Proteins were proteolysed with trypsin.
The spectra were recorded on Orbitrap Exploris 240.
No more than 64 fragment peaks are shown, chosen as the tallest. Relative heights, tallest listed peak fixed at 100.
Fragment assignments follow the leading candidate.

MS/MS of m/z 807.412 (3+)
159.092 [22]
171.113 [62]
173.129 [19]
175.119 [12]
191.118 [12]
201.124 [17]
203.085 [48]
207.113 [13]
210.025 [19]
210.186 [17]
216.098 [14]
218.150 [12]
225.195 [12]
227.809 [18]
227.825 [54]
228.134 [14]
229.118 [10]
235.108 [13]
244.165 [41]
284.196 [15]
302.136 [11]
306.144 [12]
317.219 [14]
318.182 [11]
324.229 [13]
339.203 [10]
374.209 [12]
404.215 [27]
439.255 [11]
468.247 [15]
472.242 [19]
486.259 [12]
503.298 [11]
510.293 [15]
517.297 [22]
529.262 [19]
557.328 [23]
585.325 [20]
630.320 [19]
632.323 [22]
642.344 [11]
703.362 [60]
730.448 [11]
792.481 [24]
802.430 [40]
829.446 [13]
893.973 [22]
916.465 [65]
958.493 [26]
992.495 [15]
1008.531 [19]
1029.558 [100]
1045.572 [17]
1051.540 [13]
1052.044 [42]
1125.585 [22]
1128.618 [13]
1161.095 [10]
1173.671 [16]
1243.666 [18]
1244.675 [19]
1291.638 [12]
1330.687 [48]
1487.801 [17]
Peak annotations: 244.165 (y2), 730.448 (y6), 216.098 (b3), 529.262 (b6), 642.344 (b7)
Possible sequences:
#1 AGSAEIIVAGGMESMTNAPYLLPK (60%)
Precursor neutral mass: 2419.214 Da